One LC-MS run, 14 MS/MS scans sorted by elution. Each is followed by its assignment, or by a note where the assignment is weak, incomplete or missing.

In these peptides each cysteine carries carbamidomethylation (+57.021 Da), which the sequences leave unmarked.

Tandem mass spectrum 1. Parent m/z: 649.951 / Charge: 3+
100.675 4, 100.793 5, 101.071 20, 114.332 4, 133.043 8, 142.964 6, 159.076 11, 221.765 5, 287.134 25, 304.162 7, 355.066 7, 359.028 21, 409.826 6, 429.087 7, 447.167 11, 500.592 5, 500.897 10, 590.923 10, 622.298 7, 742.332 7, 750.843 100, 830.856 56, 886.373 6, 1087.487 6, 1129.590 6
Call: TGQCPCRPGVEGQACNR as its M+1 isotope
ID confidence: fairly confident, 90%
PTMs: only the fixed ones | Chemical formula: C74H123N29O27S3 | Intensity explained: 72% | Neutral mass: 1946.831 Da (M+1 peak) | Stretches of unproven order: T1-G2, P5-C6, P8-R17
Marked peaks: 1087.487 is y10 | 622.298 is y11++ | 750.843 is y13++ | 830.856 is y14++ | 159.076 is b2 | 287.134 is b3 | 447.167 is b4 | 742.332 is y13-NH3++ | 886.373 is y15-NH3++ | 101.071 is Imm-Q | 133.043 is Imm-C(cam)

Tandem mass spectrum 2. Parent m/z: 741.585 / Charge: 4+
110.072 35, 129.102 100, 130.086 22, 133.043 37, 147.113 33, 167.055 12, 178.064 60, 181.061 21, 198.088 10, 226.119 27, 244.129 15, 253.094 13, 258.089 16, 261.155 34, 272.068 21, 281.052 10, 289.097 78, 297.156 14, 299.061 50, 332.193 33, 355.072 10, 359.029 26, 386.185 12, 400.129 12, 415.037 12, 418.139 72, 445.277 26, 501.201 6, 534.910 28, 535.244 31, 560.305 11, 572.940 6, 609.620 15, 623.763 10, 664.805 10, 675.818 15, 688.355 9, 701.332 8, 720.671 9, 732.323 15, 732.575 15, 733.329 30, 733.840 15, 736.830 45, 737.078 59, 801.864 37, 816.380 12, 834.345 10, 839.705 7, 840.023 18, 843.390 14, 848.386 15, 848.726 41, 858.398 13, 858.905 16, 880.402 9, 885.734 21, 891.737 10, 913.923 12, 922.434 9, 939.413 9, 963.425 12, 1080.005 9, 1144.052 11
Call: CQEPCKDTVQIHDTTGKDCQDIANK as its M+2 isotope
ID confidence: confident, 99%
PTMs: only the fixed ones | Chemical formula: C118H193N37O46S3 | Intensity explained: 70% | Neutral mass: 2962.311 Da (M+2 peak) | Stretches of unproven order: C1-Q2, D7-V9, T14-K17
Marked peaks: 147.113 is y1 | 261.155 is y2 | 332.193 is y3 | 445.277 is y4 | 560.305 is y5 | 688.355 is y6 | 848.386 is y7 | 963.425 is y8 | 675.818 is y12++ | 733.329 is y13++ | 801.864 is y14++ | 534.910 is y14+++ | 858.398 is y15++ | 922.434 is y16++ | 1080.005 is y19++ | 1144.052 is y20++ | 816.380 is y21+++ | 848.726 is y22+++ | 891.737 is y23+++ | 289.097 is b2 | 418.139 is b3 | 623.763 is b10++ | 129.102 is y1-H2O | 130.086 is y1-NH3 | 244.129 is y2-NH3 | 913.923 is y16-NH3++ | 272.068 is b2-NH3 | 400.129 is b3-H2O | 133.043 is a1 | 736.830 is p-NH3++++ | 253.094 is internal HD | 258.089 is internal PC | 386.185 is internal PCK | 701.332 is internal PCKDTV | 110.072 is Imm-H | 535.244 is y14+++ iso1 | 737.078 is p-NH3++++ iso1 | 858.905 is y15++ iso1

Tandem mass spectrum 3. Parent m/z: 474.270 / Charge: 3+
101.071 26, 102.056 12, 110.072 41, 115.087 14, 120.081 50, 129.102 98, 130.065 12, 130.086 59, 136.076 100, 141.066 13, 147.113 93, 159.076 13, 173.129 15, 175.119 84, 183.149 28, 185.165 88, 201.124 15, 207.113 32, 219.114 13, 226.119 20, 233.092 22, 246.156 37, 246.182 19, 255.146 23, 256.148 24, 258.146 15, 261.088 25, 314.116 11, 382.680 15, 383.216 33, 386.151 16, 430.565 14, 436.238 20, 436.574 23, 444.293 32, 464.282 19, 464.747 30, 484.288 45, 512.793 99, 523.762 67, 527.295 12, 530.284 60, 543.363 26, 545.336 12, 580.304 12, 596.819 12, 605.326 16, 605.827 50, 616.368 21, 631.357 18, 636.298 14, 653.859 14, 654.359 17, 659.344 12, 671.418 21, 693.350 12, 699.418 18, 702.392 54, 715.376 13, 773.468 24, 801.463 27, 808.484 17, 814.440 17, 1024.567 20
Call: LPCQLHQVVVAR as its M+1 isotope
ID confidence: confident, 99%
PTMs: only the fixed ones | Chemical formula: C62H106N20O16S | Intensity explained: 24% | Neutral mass: 1419.788 Da (M+1 peak) | Stretches of unproven order: C3-L5
Marked peaks: 175.119 is y1 | 246.156 is y2 | 444.293 is y4 | 543.363 is y5 | 671.418 is y6 | 808.484 is y7 | 605.326 is y10++ | 653.859 is y11++ | 436.238 is y11+++ | 596.819 is y10-NH3++ | 183.149 is a2 | 101.071 is Imm-Q | 110.072 is Imm-H | 436.574 is y11+++ iso1 | 605.827 is y10++ iso1 | 654.359 is y11++ iso1

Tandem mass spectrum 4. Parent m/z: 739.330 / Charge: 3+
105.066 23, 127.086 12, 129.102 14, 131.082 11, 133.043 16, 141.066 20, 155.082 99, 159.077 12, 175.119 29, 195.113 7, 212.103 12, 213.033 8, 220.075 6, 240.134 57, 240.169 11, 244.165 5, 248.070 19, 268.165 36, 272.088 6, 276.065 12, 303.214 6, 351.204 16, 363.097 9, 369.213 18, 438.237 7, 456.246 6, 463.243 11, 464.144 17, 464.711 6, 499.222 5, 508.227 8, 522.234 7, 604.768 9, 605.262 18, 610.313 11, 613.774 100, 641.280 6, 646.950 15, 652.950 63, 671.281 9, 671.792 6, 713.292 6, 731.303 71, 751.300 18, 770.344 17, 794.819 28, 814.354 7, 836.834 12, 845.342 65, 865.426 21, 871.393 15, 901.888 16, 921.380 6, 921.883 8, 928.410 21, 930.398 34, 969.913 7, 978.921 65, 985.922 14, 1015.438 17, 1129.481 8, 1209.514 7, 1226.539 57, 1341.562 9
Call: GTVPGITSCDPNSGTCFCKR as its M+2 isotope
ID confidence: confident, 99%
PTMs: only the fixed ones | Chemical formula: C89H144N28O32S3 | Intensity explained: 81% | Neutral mass: 2214.968 Da (M+2 peak) | Stretches of unproven order: G1-T2
Marked peaks: 175.119 is y1 | 303.214 is y2 | 463.243 is y3 | 610.313 is y4 | 770.344 is y5 | 871.393 is y6 | 928.410 is y7 | 464.711 is y7++ | 1015.438 is y8 | 508.227 is y8++ | 1129.481 is y9 | 1226.539 is y10 | 613.774 is y10++ | 1341.562 is y11 | 671.281 is y11++ | 751.300 is y12++ | 794.819 is y13++ | 845.342 is y14++ | 901.888 is y15++ | 930.398 is y16++ | 978.921 is y17++ | 652.950 is y17+++ | 159.077 is b2 | 499.222 is y8-H2O++ | 1209.514 is y10-NH3 | 604.768 is y10-H2O++ | 605.262 is y10-NH3++ | 836.834 is y14-NH3++ | 921.380 is y16-H2O++ | 921.883 is y16-NH3++ | 969.913 is y17-H2O++ | 141.066 is b2-H2O | 240.134 is b3-H2O | 131.082 is a2 | 127.086 is internal PG-CO | 155.082 is internal PG | 212.103 is internal PN | 220.075 is internal SC-CO | 248.070 is internal SC | 268.165 is internal PGI | 276.065 is internal CD | 363.097 is internal SCD | 369.213 is internal PGIT | 456.246 is internal PGITS | 464.144 is internal TSCD | 133.043 is Imm-C(cam)

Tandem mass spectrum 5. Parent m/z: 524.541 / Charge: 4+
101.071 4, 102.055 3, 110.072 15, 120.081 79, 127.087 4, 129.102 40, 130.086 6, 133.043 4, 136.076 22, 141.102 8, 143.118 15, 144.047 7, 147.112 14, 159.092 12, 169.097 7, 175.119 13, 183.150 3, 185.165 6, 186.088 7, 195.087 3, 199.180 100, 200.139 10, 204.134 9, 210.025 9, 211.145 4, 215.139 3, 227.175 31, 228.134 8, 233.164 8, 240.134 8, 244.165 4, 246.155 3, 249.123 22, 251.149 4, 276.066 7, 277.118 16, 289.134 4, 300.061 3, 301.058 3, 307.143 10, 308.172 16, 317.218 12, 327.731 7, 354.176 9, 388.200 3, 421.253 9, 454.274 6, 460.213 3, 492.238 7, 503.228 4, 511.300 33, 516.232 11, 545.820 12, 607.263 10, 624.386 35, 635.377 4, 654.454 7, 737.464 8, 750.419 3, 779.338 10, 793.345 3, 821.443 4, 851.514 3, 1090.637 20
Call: LIFEDCKVPAANILGHLGK
ID confidence: confident, 99%
PTMs: only the fixed ones | Chemical formula: C95H155N25O26S | Intensity explained: 74% | Neutral mass: 2094.135 Da | Stretches of unproven order: F3-V8, P9-A11
Marked peaks: 147.112 is y1 | 204.134 is y2 | 317.218 is y3 | 454.274 is y4 | 511.300 is y5 | 624.386 is y6 | 737.464 is y7 | 851.514 is y8 | 1090.637 is y11 | 545.820 is y11++ | 227.175 is b2 | 821.443 is b15++ | 129.102 is y1-H2O | 130.086 is y1-NH3 | 199.180 is a2 | 141.102 is internal PA-CO | 169.097 is internal PA | 186.088 is internal AN | 195.087 is internal GH | 200.139 is internal NI-CO | 228.134 is internal NI | 240.134 is internal PAA | 249.123 is internal FE-CO | 251.149 is internal HL | 276.066 is internal DC | 277.118 is internal FE | 289.134 is internal CK | 308.172 is internal LGH | 354.176 is internal PAAN | 388.200 is internal CKV | 421.253 is internal ILGH | 503.228 is internal DCKV | 102.055 is Imm-E | 110.072 is Imm-H | 120.081 is Imm-F | 133.043 is Imm-C(cam)

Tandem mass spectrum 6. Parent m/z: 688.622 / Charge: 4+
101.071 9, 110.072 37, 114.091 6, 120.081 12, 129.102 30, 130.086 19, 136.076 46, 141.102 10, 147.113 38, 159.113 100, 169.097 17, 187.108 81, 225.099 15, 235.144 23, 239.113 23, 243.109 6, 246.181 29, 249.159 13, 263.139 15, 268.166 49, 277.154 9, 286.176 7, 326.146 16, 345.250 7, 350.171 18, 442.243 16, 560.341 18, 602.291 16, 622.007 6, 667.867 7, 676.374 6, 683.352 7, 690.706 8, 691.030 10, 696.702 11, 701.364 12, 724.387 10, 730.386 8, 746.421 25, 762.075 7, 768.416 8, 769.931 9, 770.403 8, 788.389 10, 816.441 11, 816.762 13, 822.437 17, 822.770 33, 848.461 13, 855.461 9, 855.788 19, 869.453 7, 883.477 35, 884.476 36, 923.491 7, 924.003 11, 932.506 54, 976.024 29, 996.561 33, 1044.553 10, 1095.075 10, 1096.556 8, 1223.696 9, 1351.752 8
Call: VSVYITHSPAGTSVQNILHWSQVVK as its M+1 isotope
ID confidence: confident, 99%
PTMs: none | Chemical formula: C125H196N34O36 | Intensity explained: 86% | Neutral mass: 2750.459 Da (M+1 peak) | Stretches of unproven order: Y4-I5, P9-A10, G11-V14, N16-I17, S21-Q22
Marked peaks: 147.113 is y1 | 246.181 is y2 | 345.250 is y3 | 560.341 is y5 | 746.421 is y6 | 883.477 is y7 | 442.243 is y7++ | 996.561 is y8 | 1223.696 is y10 | 1351.752 is y11 | 676.374 is y11++ | 848.461 is y15++ | 932.506 is y17++ | 622.007 is y17+++ | 976.024 is y18++ | 1044.553 is y19++ | 696.702 is y19+++ | 1095.075 is y20++ | 730.386 is y20+++ | 822.437 is y22+++ | 855.461 is y23+++ | 884.476 is y24+++ | 187.108 is b2 | 286.176 is b3 | 129.102 is y1-H2O | 130.086 is y1-NH3 | 667.867 is y11-NH3++ | 924.003 is y17-NH3++ | 169.097 is b2-H2O | 268.166 is b3-H2O | 869.453 is b8-H2O | 159.113 is a2 | 225.099 is internal HS | 235.144 is internal VY-CO | 239.113 is internal TH | 243.109 is internal QN | 249.159 is internal YI-CO | 263.139 is internal VY | 277.154 is internal YI | 326.146 is internal THS | 350.171 is internal SVY | 101.071 is Imm-Q | 110.072 is Imm-H | 136.076 is Imm-Y | 822.770 is y22+++ iso1 | 855.788 is y23+++ iso1

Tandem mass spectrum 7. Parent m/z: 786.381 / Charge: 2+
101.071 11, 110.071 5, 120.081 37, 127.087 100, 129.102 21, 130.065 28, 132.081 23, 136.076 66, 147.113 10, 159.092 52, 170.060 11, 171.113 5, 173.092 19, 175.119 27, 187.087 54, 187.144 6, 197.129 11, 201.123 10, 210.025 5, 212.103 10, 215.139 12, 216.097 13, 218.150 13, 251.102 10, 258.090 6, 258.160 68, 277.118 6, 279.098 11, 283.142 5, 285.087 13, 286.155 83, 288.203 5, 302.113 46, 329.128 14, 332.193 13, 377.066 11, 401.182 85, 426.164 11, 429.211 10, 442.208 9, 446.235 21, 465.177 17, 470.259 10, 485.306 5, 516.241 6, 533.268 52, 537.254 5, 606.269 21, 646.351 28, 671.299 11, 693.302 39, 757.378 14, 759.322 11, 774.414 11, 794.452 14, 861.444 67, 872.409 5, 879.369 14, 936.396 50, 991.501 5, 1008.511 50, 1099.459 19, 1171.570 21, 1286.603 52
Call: VWDYFSQLSNNAK
ID confidence: confident, 99%
PTMs: none | Chemical formula: C72H102N18O22 | Intensity explained: 63% | Neutral mass: 1570.747 Da | Stretches of unproven order: V1-W2
Marked peaks: 147.113 is y1 | 218.150 is y2 | 332.193 is y3 | 446.235 is y4 | 533.268 is y5 | 646.351 is y6 | 774.414 is y7 | 861.444 is y8 | 1008.511 is y9 | 1171.570 is y10 | 1286.603 is y11 | 286.155 is b2 | 401.182 is b3 | 129.102 is y1-H2O | 201.123 is y2-NH3 | 429.211 is y4-NH3 | 516.241 is y5-NH3 | 757.378 is y7-NH3 | 693.302 is b5-H2O | 258.160 is a2 | 216.097 is internal SQ | 251.102 is internal DY-CO | 279.098 is internal DY | 302.113 is internal WD | 426.164 is internal DYF | 465.177 is internal WDY | 101.071 is Imm-Q | 120.081 is Imm-F | 136.076 is Imm-Y | 159.092 is Imm-W

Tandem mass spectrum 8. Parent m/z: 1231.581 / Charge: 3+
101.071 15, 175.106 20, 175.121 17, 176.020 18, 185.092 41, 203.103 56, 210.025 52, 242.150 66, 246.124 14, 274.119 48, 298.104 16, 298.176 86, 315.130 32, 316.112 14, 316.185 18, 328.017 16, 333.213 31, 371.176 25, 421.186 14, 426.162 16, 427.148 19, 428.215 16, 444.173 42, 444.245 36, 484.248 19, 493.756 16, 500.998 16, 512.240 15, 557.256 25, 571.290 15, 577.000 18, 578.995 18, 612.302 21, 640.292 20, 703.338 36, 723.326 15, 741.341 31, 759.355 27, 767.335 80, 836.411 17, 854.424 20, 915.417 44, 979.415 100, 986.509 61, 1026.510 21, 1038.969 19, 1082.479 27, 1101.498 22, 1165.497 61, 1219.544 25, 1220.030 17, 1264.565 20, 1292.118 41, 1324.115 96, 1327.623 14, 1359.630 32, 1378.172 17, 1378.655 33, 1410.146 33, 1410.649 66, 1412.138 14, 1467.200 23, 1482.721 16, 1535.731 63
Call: TTIQGEEITAPICISPTGFHCLVWPDGEM[Oxidation]STAR as its M+2 isotope
ID confidence: fairly confident, 90%
PTMs: oxidation on M29 | Chemical formula: C159H248N42O53S3 | Intensity explained: 66% | Neutral mass: 3691.721 Da (M+2 peak) | Stretches of unproven order: G5-E7, P11-I14, P16-L22, P25-D26, G27-A32
Marked peaks: 175.121 is y1 | 767.335 is y7 | 979.415 is y9 | 1165.497 is y10 | 1264.565 is y11 | 1038.969 is y18++ | 1082.479 is y19++ | 1324.115 is y23++ | 1359.630 is y24++ | 1410.146 is y25++ | 203.103 is b2 | 316.185 is b3 | 444.245 is b4 | 759.355 is b7 | 703.338 is y7-CH4SO | 915.417 is y9-CH4SO | 1101.498 is y10-CH4SO | 1292.118 is y23-CH4SO++ | 1327.623 is y24-CH4SO++ | 185.092 is b2-H2O | 298.176 is b3-H2O | 612.302 is b6-H2O | 741.341 is b7-H2O | 854.424 is b8-H2O | 1026.510 is b10-H2O | 175.106 is a2 | 242.150 is internal IQ | 298.104 is internal GEE-H2O | 315.130 is internal QGE | 316.112 is internal GEE | 371.176 is internal PIC | 428.215 is internal IQGE | 444.173 is internal QGEE | 571.290 is internal PICIS | 101.071 is Imm-Q | 1410.649 is y25++ iso1

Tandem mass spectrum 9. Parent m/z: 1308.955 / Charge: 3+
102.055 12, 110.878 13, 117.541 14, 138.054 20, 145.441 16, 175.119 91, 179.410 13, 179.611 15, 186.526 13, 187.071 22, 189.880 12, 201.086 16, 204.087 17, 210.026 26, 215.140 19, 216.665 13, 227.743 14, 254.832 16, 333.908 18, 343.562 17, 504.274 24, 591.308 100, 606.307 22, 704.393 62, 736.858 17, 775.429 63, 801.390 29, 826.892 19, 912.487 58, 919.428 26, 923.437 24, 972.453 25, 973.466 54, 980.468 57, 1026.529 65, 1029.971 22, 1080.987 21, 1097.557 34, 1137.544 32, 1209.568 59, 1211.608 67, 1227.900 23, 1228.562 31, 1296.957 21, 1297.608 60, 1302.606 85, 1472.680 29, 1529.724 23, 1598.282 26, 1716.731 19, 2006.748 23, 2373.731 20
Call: EIGEATEHLTQLEAELTDVQDENFNANHALSSLER as its M+1 isotope
ID confidence: leaning, 75%
Other candidates: EIGEATEHLTQLEAELTDVQ[Deamidated]DENFNANHALSSLER, doubtful, 5%
Either deamidation, or the instrument picked a heavier isotope.
Neutral mass: 3923.843 Da (M+1 peak)
Marked peaks (first sequence): 175.119 is y1 | 504.274 is y4 | 591.308 is y5 | 704.393 is y6 | 775.429 is y7 | 912.487 is y8 | 1026.529 is y9 | 1097.557 is y10 | 1211.608 is y11 | 606.307 is y11++ | 736.858 is y13++ | 801.390 is y14++ | 972.453 is y17++ | 1029.971 is y18++ | 1472.680 is y26++ | 980.468 is b9 | 1209.568 is b11 | 1228.562 is y22-NH3++ | 102.055 is a1 | 215.140 is a2 | 1302.606 is p-H2O+++ | 187.071 is internal GE | 201.086 is internal EA

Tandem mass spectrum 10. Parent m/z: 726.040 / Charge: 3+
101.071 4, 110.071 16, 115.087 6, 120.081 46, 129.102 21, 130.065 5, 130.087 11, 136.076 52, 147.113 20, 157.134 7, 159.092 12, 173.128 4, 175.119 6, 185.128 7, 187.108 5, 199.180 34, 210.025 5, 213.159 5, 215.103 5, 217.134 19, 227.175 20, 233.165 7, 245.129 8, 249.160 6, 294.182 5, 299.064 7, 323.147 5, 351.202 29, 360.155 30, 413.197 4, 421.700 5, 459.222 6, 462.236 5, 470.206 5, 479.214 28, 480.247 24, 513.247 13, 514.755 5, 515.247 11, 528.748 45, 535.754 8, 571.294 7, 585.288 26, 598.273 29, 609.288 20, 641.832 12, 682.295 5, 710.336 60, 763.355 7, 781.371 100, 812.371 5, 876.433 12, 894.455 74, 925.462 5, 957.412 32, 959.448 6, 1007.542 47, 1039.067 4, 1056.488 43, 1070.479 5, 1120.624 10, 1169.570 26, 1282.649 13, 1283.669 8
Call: FQHGQPFDVLLIATEEGFK
ID confidence: confident, 99%
PTMs: none | Chemical formula: C102H150N24O29 | Intensity explained: 81% | Neutral mass: 2175.098 Da | Stretches of unproven order: F1-H3, G4-Q5, P6-F7
Marked peaks: 147.113 is y1 | 294.182 is y2 | 351.202 is y3 | 480.247 is y4 | 609.288 is y5 | 710.336 is y6 | 781.371 is y7 | 894.455 is y8 | 1007.542 is y9 | 1120.624 is y10 | 413.197 is b3 | 598.273 is b5 | 421.700 is b7++ | 957.412 is b8 | 479.214 is b8++ | 1056.488 is b9 | 528.748 is b9++ | 1169.570 is b10 | 585.288 is b10++ | 1282.649 is b11 | 641.832 is b11++ | 129.102 is y1-H2O | 130.087 is y1-NH3 | 462.236 is y4-H2O | 763.355 is y7-H2O | 157.134 is internal IA-CO | 185.128 is internal IA | 187.108 is internal DV-CO | 199.180 is internal LL-CO | 213.159 is internal VL | 215.103 is internal DV | 217.134 is internal PF-CO | 227.175 is internal LL | 245.129 is internal PF | 323.147 is internal QHG | 360.155 is internal PFD | 459.222 is internal PFDV | 101.071 is Imm-Q | 110.071 is Imm-H | 120.081 is Imm-F

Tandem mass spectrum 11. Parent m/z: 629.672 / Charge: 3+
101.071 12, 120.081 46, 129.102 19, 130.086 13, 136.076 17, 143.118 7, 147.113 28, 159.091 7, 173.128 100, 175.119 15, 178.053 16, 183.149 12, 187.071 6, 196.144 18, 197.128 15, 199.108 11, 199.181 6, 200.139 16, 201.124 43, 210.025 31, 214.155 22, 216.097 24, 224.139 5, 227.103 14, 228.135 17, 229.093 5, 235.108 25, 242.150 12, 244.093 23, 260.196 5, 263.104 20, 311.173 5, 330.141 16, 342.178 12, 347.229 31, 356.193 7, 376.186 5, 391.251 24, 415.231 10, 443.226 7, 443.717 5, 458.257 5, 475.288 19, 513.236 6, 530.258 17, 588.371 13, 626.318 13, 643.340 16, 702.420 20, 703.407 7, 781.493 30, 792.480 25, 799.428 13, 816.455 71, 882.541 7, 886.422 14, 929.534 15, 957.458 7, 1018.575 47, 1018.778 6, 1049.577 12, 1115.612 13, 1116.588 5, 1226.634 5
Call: SLSQNIQDALNNLQSIK as its M+1 isotope
ID confidence: confident, 99%
PTMs: none | Chemical formula: C79H136N24O29 | Intensity explained: 60% | Neutral mass: 1885.994 Da (M+1 peak) | Stretches of unproven order: S1-L2, S3-N5
Marked peaks: 147.113 is y1 | 260.196 is y2 | 347.229 is y3 | 475.288 is y4 | 588.371 is y5 | 702.420 is y6 | 816.455 is y7 | 929.534 is y8 | 1115.612 is y10 | 201.124 is b2 | 530.258 is b5 | 643.340 is b6 | 886.422 is b8 | 957.458 is b9 | 129.102 is y1-H2O | 130.086 is y1-NH3 | 458.257 is y4-NH3 | 799.428 is y7-NH3 | 1226.634 is y11-NH3 | 513.236 is b5-NH3 | 626.318 is b6-NH3 | 173.128 is a2 | 187.071 is internal DA | 200.139 is internal NI-CO | 214.155 is internal IQ-CO | 216.097 is internal SQ | 228.135 is internal NI | 229.093 is internal NN | 242.150 is internal IQ | 244.093 is internal QD | 330.141 is internal SQN | 342.178 is internal LNN | 356.193 is internal QNI | 443.226 is internal LSQN | 101.071 is Imm-Q

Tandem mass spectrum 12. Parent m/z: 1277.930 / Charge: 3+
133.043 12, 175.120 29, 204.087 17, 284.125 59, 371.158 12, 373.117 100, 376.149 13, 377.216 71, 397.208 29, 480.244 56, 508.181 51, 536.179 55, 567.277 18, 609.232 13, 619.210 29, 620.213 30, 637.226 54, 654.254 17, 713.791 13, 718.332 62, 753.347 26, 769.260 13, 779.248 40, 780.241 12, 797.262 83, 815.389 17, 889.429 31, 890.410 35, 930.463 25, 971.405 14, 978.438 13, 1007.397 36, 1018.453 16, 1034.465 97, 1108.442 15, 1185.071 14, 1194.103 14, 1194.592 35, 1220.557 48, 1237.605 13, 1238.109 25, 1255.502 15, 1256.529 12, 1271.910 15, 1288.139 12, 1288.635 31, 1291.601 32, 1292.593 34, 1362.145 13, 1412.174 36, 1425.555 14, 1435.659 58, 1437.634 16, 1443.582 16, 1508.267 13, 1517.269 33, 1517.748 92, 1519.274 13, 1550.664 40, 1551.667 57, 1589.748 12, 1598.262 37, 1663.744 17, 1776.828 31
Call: CPDYTCPITFTSPADITILLDGSASVGSHNFDTTR as its M+2 isotope
ID confidence: confident, 99%
PTMs: only the fixed ones | Chemical formula: C165H253N43O58S2 | Intensity explained: 76% | Neutral mass: 3830.768 Da (M+2 peak) | Stretches of unproven order: C1-D3, P7-I8, P13-I18, G22-S23, G27-S28, N30-D32
Marked peaks: 175.120 is y1 | 377.216 is y3 | 753.347 is y6 | 890.410 is y7 | 1034.465 is y9 | 567.277 is y10++ | 1220.557 is y11 | 1291.601 is y12 | 1435.659 is y14 | 718.332 is y14++ | 1550.664 is y15 | 1663.744 is y16 | 1776.828 is y17 | 1194.103 is y23++ | 1237.605 is y24++ | 1288.139 is y25++ | 1412.174 is y27++ | 1517.269 is y29++ | 373.117 is b3 | 536.179 is b4 | 637.226 is b5 | 797.262 is b6 | 1007.397 is b8 | 1108.442 is b9 | 1255.502 is b10 | 1443.582 is b12 | 1185.071 is y23-H2O++ | 1508.267 is y29-H2O++ | 619.210 is b5-H2O | 779.248 is b6-H2O | 1425.555 is b12-H2O | 133.043 is a1 | 508.181 is a4 | 609.232 is a5 | 769.260 is a6 | 284.125 is internal PAD | 371.158 is internal SPAD | 376.149 is internal PDY | 397.208 is internal PADI | 620.213 is b5-H2O iso1 | 1238.109 is y24++ iso1 | 1288.635 is y25++ iso1 | 1292.593 is y12 iso1 | 1551.667 is y15 iso1

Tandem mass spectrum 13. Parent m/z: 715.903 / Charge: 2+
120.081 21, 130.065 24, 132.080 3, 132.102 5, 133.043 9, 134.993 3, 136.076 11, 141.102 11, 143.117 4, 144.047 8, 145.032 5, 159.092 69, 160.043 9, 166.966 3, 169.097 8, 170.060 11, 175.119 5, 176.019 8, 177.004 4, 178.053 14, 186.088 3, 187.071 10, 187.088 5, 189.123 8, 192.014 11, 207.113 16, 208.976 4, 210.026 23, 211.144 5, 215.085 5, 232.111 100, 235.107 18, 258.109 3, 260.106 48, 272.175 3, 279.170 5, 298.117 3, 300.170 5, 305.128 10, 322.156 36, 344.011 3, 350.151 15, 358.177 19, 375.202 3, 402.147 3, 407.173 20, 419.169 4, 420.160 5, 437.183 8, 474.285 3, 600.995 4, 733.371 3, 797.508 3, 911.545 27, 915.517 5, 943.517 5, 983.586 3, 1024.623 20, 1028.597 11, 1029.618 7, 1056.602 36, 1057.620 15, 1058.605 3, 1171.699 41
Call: CVFLGRPILWGL
ID confidence: confident, 99%
PTMs: only the fixed ones | Chemical formula: C69H107N17O14S | Intensity explained: 53% | Neutral mass: 1429.791 Da | Stretches of unproven order: C1-V2, G5-I8
Marked peaks: 132.102 is y1 | 189.123 is y2 | 375.202 is y3 | 911.545 is y8 | 1024.623 is y9 | 1171.699 is y10 | 260.106 is b2 | 407.173 is b3 | 943.517 is b8 | 1056.602 is b9 | 133.043 is a1 | 232.111 is a2 | 915.517 is a8 | 211.144 is internal PI | 272.175 is internal LW-CO | 300.170 is internal LW | 474.285 is internal FLGR | 120.081 is Imm-F | 159.092 is Imm-W

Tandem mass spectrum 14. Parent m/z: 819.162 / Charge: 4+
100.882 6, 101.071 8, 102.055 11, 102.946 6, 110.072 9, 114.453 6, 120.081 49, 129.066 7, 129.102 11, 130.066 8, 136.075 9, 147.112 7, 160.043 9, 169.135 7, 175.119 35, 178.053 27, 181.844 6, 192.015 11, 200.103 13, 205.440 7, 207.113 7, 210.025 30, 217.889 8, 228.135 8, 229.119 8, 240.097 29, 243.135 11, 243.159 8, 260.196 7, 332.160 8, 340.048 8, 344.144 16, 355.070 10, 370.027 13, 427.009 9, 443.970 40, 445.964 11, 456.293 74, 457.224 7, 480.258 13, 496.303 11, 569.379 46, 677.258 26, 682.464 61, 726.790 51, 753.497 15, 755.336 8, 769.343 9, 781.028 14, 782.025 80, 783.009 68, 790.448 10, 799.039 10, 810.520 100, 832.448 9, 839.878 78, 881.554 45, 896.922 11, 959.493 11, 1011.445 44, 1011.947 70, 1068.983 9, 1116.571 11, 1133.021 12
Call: GVHCEVCDHCVVLLLDDLEQAGALLPAIR as its M+1 isotope
ID confidence: fairly confident, 90%
PTMs: only the fixed ones | Chemical formula: C140H230N40O44S3 | Intensity explained: 54% | Neutral mass: 3272.619 Da (M+1 peak) | Stretches of unproven order: G1-V11, L15-D17, L18-E19, P26-I28
Marked peaks: 175.119 is y1 | 456.293 is y4 | 569.379 is y5 | 682.464 is y6 | 753.497 is y7 | 810.520 is y8 | 881.554 is y9 | 677.258 is b11++ | 726.790 is b12++ | 839.878 is b14++ | 1011.445 is b17++ | 755.336 is b19+++ | 129.102 is a2 | 129.066 is internal AG | 200.103 is internal QA | 229.119 is internal EV | 243.135 is internal LE | 344.144 is internal LDD | 101.071 is Imm-Q | 102.055 is Imm-E | 110.072 is Imm-H | 1011.947 is b17++ iso1

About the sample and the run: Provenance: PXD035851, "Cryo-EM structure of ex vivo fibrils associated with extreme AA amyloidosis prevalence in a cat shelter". Sample: Felis catus. AA amyloid fibrils were extracted post-mortem from the kidney of a domestic short hair cat that died of renal failure in a shelter with high AA amyloidosis prevalence. The fibril extract was analysed by cryo-EM for structure and by LC-MS/MS to identify the fibril protein (serum amyloid A). There is a single proteomics run and no comparison groups. Kidney amyloid fibrils extracted by collagenase digestion, Tris-EDTA homogenisation and water extraction; urea/DTT solubilised, alkylated, trypsin digested, C18 cleanup; nanoLC C18 70 min gradient, Q Exactive positive mode, top-10 HCD DDA. Experimental condition: strain: domestic short hair; material: kidney; health: AA amyloidosis with renal failure; setting: animal shelter. The protease used was trypsin. Tandem mass spectra were obtained on Q Exactive by means of HCD fragmentation.